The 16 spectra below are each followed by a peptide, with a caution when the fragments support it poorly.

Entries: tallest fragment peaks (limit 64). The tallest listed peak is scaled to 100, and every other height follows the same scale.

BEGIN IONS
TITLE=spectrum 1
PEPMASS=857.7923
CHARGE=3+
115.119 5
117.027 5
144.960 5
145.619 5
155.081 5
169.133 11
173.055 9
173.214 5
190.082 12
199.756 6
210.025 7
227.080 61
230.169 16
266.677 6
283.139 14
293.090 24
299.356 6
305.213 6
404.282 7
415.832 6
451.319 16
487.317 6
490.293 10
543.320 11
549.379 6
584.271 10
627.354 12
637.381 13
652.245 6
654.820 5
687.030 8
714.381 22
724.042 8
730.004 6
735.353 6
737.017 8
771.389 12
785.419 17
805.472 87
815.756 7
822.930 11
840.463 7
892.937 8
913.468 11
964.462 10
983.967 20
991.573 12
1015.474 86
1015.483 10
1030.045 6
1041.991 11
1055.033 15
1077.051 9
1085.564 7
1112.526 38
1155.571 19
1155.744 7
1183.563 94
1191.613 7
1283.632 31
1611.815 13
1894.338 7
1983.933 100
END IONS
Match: (+304.21)-THGGDENPAVANISVPAGEK(+304.21) - 90%
Formula: C98[13C]14H181N27[15N]4O37
Precursor mass error: -1.4 ppm
Peptide ends: one end was not made by the enzyme
Peak annotations: y(1) at 451.319 | y(3) at 637.381 | y(5) at 805.472 | y(7) at 991.573 | b(2) at 543.320 | b(7) at 1015.474 | b(8) at 1112.526 | b(9) at 1183.563 | a(9) at 1155.571 | NPA internal at 283.139 | cleaved tag at 305.213

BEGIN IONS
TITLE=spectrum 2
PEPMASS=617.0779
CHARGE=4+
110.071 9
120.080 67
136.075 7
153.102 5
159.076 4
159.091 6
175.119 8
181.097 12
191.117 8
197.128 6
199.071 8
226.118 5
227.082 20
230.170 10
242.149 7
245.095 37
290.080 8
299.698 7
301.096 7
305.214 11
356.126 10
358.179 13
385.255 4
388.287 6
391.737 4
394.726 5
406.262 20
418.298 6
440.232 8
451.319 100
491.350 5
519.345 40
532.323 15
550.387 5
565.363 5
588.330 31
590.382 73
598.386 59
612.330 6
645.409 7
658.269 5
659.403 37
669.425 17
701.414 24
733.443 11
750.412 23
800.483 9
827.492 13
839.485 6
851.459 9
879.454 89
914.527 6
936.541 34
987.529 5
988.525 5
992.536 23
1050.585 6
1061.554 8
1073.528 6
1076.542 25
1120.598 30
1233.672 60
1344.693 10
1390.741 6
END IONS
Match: (+304.21)-TIAC(+57.02)EIQPM(+15.99)LC(+57.02)GTAFK(+304.21) at M+1 - 85%; (+304.21)-TIAC(+57.02)EIQP(+15.99)MLC(+57.02)GTAFK(+304.21) at M+1 - 15%
Formula: C95[13C]14H180N22[15N]4O31S3
Peak annotations (first sequence): y(1) at 451.319 | y(2) at 598.386 | y(2)^2+ at 299.698 | y(3) at 669.425 | y(5) at 827.492 | y(6) at 987.529 | y(9) at 1344.693 | b(1) at 406.262 | b(2) at 519.345 | b(3) at 590.382 | b(4) at 750.412 | b(5) at 879.454 | b(6) at 992.536 | b(7) at 1120.598 | a(2) at 491.350 | a(5) at 851.459 | precursor-18^4+ at 612.330 | GT internal at 159.076 | QP internal at 226.118 | IQ internal at 242.149 | PM(+15.99) internal at 245.095 | C(+57.02)E internal at 290.080 | PM(+15.99)L internal at 358.179 | F immonium at 120.080 | cleaved tag at 305.214 | y(6) isotope at 988.525

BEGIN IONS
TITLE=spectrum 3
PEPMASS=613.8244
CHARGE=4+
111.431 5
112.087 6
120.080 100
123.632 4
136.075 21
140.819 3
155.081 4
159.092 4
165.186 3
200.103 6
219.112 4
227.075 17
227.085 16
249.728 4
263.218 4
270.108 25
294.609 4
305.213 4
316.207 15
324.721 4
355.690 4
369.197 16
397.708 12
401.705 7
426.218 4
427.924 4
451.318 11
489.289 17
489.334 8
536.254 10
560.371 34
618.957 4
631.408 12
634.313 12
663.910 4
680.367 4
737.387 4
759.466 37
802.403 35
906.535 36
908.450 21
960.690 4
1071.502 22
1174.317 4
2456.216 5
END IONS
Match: (+304.21)-ALAAQFAAAYVPGDPAQE(+14.02)STR - 35%; anything else - 65%
Peak annotations: y(5) at 634.313 | y(7) at 802.403 | y(7)^2+ at 401.705 | y(10) at 1071.502 | y(10)^2+ at 536.254 | b(2) at 489.334 | b(3) at 560.371 | b(4) at 631.408 | b(5) at 759.466 | b(6) at 906.535 | PG internal at 155.081 | AQ internal at 200.103 | FA internal at 219.112 | PGD internal at 270.108 | R-17 immonium at 112.087 | F immonium at 120.080 | Y immonium at 136.075 | cleaved tag at 305.213

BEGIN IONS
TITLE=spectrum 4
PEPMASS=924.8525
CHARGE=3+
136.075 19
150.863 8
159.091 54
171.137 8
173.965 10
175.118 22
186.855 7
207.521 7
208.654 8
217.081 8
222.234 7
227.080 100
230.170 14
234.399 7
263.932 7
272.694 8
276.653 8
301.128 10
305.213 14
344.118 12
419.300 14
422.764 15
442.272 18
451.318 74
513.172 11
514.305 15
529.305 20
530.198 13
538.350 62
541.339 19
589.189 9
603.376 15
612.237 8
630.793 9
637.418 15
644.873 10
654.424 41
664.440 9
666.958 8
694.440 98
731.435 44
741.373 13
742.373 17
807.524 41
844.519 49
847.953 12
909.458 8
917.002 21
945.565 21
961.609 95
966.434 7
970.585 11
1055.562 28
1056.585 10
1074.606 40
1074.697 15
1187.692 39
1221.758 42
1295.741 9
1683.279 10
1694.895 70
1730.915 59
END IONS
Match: (+304.21)-LNAQLTELTDQQAAYIGVSK(+304.21) at M+1 - 95%
Formula: C110[13C]14H205N27[15N]4O39
Peak annotations: y(1) at 451.318 | y(2) at 538.350 | y(3) at 637.418 | y(4) at 694.440 | y(5) at 807.524 | y(6) at 970.585 | b(3) at 603.376 | b(4) at 731.435 | b(5) at 844.519 | b(6) at 945.565 | b(7) at 1074.606 | b(8) at 1187.692 | b(13) at 1730.915 | TD internal at 217.081 | Y immonium at 136.075 | cleaved tag at 305.213

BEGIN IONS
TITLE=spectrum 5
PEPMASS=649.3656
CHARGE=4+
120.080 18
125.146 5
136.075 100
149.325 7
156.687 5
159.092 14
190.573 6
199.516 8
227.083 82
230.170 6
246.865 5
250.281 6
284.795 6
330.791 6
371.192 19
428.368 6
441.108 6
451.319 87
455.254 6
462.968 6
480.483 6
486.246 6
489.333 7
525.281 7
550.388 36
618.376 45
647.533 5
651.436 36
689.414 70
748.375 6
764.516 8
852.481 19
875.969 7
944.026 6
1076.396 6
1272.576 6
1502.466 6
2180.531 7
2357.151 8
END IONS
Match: (+304.21)-ALEAYGASYVLQEMLTVK(+304.21) - 90%
Formula: C106[13C]14H194N22[15N]4O34S
Precursor mass error: +0.4 ppm
Peptide ends: one end was not made by the enzyme
Peak annotations: y(1) at 451.319 | y(2) at 550.388 | y(3) at 651.436 | y(4) at 764.516 | b(2) at 489.333 | b(3) at 618.376 | b(4) at 689.414 | b(5) at 852.481 | LQE internal at 371.192 | Y immonium at 136.075

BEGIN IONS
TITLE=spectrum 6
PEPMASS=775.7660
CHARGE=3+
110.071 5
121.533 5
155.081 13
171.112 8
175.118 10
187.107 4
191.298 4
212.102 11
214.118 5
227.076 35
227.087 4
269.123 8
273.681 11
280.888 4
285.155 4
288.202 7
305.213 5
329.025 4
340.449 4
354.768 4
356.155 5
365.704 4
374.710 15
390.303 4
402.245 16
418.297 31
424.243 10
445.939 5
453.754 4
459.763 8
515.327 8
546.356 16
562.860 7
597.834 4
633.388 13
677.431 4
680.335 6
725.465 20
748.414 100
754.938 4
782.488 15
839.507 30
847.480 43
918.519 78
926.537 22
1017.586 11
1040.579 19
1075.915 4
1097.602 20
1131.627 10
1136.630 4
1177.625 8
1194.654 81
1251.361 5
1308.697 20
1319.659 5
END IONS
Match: (+304.21)-IQSDVAVNPGNSGGPLINLR - 99%
Formula: C94[13C]7H170N28[15N]2O32
Precursor mass error: -0.5 ppm
Peptide ends: one end was not made by the enzyme
Peak annotations: y(1) at 175.118 | y(2) at 288.202 | y(3) at 402.245 | y(4) at 515.327 | y(6) at 725.465 | y(7) at 782.488 | y(8) at 839.507 | y(9) at 926.537 | y(10) at 1040.579 | y(11) at 1097.602 | y(12) at 1194.654 | y(12)^2+ at 597.834 | y(13) at 1308.697 | b(1) at 418.297 | b(2) at 546.356 | b(3) at 633.388 | b(4) at 748.414 | b(5) at 847.480 | b(6) at 918.519 | b(7) at 1017.586 | b(8) at 1131.627 | y(12)-17 at 1177.625 | a(1) at 390.303 | PG internal at 155.081 | VA internal at 171.112 | NP internal at 212.102 | VN internal at 214.118 | NPG internal at 269.123 | AVN internal at 285.155 | PGNS internal at 356.155 | cleaved tag at 305.213

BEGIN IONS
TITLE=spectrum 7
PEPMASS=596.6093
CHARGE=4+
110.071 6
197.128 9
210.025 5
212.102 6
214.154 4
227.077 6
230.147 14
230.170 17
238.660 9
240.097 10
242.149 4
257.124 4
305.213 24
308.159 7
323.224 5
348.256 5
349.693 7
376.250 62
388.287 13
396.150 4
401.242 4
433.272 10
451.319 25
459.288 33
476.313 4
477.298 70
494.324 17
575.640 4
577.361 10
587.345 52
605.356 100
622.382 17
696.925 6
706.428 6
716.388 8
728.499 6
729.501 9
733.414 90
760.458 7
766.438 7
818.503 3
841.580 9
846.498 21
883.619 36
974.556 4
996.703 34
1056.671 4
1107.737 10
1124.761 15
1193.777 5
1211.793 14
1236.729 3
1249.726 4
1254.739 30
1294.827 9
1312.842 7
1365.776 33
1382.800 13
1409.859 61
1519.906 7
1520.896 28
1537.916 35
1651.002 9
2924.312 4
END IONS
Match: (+304.21)-ATQQLQN(-17.03)TSQLK(+304.21)K(+304.21) - 70%; (+304.21)-ATQQLQ(-17.03)NTSQLK(+304.21)K(+304.21) - 5%; anything else - 25%
Peak annotations (first sequence): y(1) at 451.319 | y(2) at 883.619 | y(3) at 996.703 | y(4) at 1124.761 | y(5) at 1211.793 | y(6) at 1312.842 | y(7) at 1409.859 | y(8) at 1537.916 | y(9) at 1651.002 | b(1) at 376.250 | b(2) at 477.298 | b(3) at 605.356 | b(4) at 733.414 | b(5) at 846.498 | b(6) at 974.556 | y(4)-17 at 1107.737 | y(5)-18 at 1193.777 | y(6)-18 at 1294.827 | y(7)-17^2+ at 696.925 | y(8)-18 at 1519.906 | y(8)-17 at 1520.896 | y(8)-18^2+ at 760.458 | b(2)-18 at 459.288 | b(3)-18 at 587.345 | b(4)-17 at 716.388 | a(1) at 348.256 | a(3) at 577.361 | a(5) at 818.503 | QL-28 internal at 214.154 | QL internal at 242.149 | QQ internal at 257.124 | cleaved tag at 305.213

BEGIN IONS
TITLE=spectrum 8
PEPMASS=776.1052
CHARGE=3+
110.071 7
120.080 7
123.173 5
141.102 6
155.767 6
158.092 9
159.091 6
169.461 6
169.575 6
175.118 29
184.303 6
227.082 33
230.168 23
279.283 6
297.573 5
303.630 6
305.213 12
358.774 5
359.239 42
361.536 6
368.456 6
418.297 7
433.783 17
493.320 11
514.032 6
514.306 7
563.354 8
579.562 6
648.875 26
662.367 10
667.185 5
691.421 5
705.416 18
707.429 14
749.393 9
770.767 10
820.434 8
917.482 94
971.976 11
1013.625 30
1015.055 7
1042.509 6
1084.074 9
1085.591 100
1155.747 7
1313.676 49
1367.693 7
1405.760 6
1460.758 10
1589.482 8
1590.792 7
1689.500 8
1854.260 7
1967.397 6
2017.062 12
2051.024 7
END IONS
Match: not identified

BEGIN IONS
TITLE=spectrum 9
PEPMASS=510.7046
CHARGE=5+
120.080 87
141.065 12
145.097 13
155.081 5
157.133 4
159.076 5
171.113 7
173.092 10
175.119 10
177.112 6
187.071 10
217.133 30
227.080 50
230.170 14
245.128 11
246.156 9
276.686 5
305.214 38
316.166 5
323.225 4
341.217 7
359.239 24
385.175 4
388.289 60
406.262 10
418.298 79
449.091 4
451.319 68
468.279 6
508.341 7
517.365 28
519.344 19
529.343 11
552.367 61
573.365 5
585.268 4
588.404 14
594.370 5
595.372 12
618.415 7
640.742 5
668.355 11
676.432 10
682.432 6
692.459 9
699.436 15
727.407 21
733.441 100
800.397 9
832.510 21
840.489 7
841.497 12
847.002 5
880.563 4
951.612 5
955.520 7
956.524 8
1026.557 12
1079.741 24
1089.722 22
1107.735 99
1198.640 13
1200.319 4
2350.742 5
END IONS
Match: (+304.21)-LVASK(+304.21)PFATADLDT(-18.01)GLIAR - 80%; (+304.21)-LVASK(+304.21)PFATADLD(-18.01)TGLIAR - 5%
Peak annotations (first sequence): y(1) at 175.119 | y(2) at 246.156 | y(3) at 359.239 | y(5) at 529.343 | y(7) at 727.407 | y(8) at 840.489 | y(9) at 955.520 | y(10) at 1026.557 | y(12) at 1198.640 | b(1) at 418.298 | b(2) at 517.365 | b(3) at 588.404 | b(5) at 1107.735 | b(7)^2+ at 676.432 | y(6)-18 at 594.370 | b(5)-18 at 1089.722 | a(5) at 1079.741 | PFA internal at 316.166 | F immonium at 120.080 | cleaved tag at 305.214 | y(9) isotope at 956.524

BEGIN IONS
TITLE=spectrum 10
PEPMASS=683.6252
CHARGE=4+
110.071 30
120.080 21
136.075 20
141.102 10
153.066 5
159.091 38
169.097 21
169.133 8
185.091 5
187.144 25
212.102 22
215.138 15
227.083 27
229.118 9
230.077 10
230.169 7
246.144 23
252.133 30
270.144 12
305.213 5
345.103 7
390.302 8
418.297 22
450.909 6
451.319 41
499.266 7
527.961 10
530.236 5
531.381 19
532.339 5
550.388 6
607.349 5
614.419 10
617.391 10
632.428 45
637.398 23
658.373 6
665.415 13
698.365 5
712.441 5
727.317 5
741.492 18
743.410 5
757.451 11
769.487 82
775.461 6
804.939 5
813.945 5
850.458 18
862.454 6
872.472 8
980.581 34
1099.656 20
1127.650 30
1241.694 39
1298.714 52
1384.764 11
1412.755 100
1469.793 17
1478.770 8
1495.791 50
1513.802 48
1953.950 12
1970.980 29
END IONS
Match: (+304.21)-QLAASLYAANNGFLDNVDVK(+304.21) - 85%; anything else - 15%
Formula: C110[13C]14H197N27[15N]4O37
Precursor mass error: -4.4 ppm
Peptide ends: one end was not made by the enzyme
Peak annotations: y(1) at 451.319 | y(2) at 550.388 | y(3) at 665.415 | b(3) at 617.391 | b(5) at 775.461 | b(5)-18 at 757.451 | F immonium at 120.080 | Y immonium at 136.075 | cleaved tag at 305.213

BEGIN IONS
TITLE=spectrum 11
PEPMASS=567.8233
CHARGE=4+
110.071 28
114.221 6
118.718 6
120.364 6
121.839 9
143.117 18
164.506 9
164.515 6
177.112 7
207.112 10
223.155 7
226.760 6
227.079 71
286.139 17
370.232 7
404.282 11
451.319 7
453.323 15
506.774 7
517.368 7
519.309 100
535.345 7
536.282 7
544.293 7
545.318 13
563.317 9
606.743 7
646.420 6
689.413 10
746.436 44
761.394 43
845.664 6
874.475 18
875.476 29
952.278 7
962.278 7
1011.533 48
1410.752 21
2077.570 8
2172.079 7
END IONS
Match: (+304.21)-VDLGGIDGLLHITDLAWR - 90%
Formula: C97[13C]7H167N25[15N]2O29
Precursor mass error: +1.9 ppm
Peptide ends: one end was not made by the enzyme
Peak annotations: y(4) at 545.318 | y(6) at 761.394 | y(7) at 874.475 | y(8) at 1011.533 | y(16)^2+ at 875.476 | b(1) at 404.282 | b(2) at 519.309 | b(4) at 689.413 | b(5) at 746.436 | precursor-18^4+ at 563.317 | DLG internal at 286.139 | H immonium at 110.071

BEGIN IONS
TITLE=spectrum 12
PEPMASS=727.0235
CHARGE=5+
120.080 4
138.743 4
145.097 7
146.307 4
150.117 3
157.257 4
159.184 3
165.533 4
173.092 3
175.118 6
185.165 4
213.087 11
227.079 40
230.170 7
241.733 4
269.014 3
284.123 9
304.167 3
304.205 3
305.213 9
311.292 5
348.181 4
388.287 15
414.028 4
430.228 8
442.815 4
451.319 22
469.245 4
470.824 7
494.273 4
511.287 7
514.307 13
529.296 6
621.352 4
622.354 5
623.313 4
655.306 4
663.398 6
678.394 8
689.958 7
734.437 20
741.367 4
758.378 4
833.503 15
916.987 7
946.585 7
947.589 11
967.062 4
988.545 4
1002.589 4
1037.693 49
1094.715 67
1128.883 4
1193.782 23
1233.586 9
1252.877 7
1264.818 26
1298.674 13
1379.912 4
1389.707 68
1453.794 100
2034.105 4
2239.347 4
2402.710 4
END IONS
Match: TASGIVIPDAAAEK(+304.21)PDQGEVLAVGPGK(+304.21)K(+304.21) - 90%
Formula: C143[13C]21H275N35[15N]6O49
Precursor mass error: -0.1 ppm
Peak annotations: y(1) at 451.319 | y(3)^2+ at 470.824 | y(4) at 1037.693 | y(5) at 1094.715 | y(6) at 1193.782 | y(7) at 1264.818 | b(2) at 173.092 | b(5) at 430.228 | b(6) at 529.296 | b(6)-18 at 511.287 | a(2) at 145.097 | PDA internal at 284.123 | cleaved tag at 305.213

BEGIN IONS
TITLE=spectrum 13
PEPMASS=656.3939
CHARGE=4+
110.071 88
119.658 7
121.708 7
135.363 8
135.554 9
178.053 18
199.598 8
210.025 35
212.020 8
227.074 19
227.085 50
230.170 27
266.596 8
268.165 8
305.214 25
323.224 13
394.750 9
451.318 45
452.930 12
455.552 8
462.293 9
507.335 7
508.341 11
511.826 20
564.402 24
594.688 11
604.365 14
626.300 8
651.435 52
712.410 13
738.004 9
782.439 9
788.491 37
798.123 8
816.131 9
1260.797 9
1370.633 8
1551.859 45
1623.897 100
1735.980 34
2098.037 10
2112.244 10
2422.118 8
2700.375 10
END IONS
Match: (+304.21)-K(+304.21)ADVQGSQEALVHSLK(+304.21) - 99%
Formula: C97[13C]21H199N25[15N]6O34
Precursor mass error: +5.4 ppm
Peptide ends: one end was not made by the enzyme
Peak annotations: y(1) at 451.318 | y(2) at 564.402 | y(3) at 651.435 | y(4) at 788.491 | y(4)^2+ at 394.750 | b(3)^2+ at 462.293 | b(4)^2+ at 511.826 | b(6)^2+ at 604.365 | b(9) at 1551.859 | b(11) at 1735.980 | H immonium at 110.071 | cleaved tag at 305.214

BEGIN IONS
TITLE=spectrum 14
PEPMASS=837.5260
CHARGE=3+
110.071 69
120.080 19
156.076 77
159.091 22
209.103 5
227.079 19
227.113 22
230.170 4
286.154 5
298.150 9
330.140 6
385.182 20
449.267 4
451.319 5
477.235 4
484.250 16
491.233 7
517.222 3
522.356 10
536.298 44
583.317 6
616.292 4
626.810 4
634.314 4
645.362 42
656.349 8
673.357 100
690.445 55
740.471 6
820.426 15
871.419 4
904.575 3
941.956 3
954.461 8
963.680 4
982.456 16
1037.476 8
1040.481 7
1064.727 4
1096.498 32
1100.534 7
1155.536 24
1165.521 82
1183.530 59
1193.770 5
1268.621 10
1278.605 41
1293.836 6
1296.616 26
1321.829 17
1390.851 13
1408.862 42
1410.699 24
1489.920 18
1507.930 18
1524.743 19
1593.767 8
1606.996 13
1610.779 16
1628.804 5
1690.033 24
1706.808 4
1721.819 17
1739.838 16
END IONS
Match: unassigned

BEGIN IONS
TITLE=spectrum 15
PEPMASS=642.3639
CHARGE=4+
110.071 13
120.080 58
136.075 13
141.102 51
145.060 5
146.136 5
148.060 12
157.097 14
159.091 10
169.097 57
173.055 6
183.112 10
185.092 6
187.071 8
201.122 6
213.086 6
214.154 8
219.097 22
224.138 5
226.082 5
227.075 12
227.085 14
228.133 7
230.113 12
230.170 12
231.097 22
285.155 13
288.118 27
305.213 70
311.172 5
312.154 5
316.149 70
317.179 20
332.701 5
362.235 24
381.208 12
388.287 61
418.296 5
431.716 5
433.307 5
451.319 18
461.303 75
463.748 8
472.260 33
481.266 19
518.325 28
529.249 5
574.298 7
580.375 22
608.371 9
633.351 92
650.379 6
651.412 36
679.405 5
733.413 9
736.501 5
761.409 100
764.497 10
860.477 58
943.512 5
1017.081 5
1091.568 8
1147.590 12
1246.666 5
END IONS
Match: (+304.21)-GVGDQVTEGVQLLAFK(+304.21)PAE - 99%
Formula: C103[13C]14H190N24[15N]4O35
Precursor mass error: -1.3 ppm
Peptide ends: one end was not made by the enzyme
Peak annotations: y(1) at 148.060 | y(2) at 219.097 | y(3) at 316.149 | b(1) at 362.235 | b(2) at 461.303 | b(3) at 518.325 | b(4) at 633.351 | b(5) at 761.409 | b(6) at 860.477 | b(9) at 1147.590 | b(10) at 1246.666 | b(7)-18 at 943.512 | a(2) at 433.307 | a(5) at 733.413 | PA-28 internal at 141.102 | GD-28 internal at 145.060 | VG internal at 157.097 | PA internal at 169.097 | GD internal at 173.055 | VT-18 internal at 183.112 | EG internal at 187.071 | VT internal at 201.122 | TE-18 internal at 213.086 | QV internal at 228.133 | TE internal at 231.097 | GVQ internal at 285.155 | TEG internal at 288.118 | FK(+304.21) internal at 580.375 | AFK(+304.21) internal at 651.412 | LAFK(+304.21) internal at 764.497 | F immonium at 120.080 | cleaved tag at 305.213

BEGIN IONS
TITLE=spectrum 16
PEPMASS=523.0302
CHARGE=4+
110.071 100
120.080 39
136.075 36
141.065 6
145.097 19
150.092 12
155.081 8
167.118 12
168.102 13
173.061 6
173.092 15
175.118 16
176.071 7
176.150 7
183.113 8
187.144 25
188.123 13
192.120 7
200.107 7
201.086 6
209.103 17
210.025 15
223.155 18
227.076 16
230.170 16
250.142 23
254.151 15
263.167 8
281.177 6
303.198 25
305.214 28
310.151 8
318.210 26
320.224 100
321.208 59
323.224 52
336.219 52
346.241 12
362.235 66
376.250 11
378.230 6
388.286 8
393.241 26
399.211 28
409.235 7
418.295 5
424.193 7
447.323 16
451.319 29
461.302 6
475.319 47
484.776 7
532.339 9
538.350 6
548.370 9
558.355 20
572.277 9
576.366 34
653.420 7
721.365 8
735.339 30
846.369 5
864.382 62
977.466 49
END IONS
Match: (+304.21)-GITINTAHIEYET(-18.01)ANR - 60%; (+304.21)-GITINTAHIEYE(-18.01)TANR - 25%
Peak annotations (first sequence): y(1) at 175.118 | y(5) at 572.277 | y(6) at 735.339 | y(7) at 864.382 | y(8) at 977.466 | b(1) at 362.235 | b(2) at 475.319 | b(3) at 576.366 | y(7)-18 at 846.369 | b(3)-18 at 558.355 | a(2) at 447.323 | a(3) at 548.370 | TAH internal at 310.151 | NTAH internal at 424.193 | H immonium at 110.071 | Y immonium at 136.075 | cleaved tag at 305.214

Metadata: The peptides result from digestion with trypsin. For these measurements the instrument was Orbitrap Exploris 480. Processing: isotope clusters collapsed and converted to charge 1; other peaks left as measured.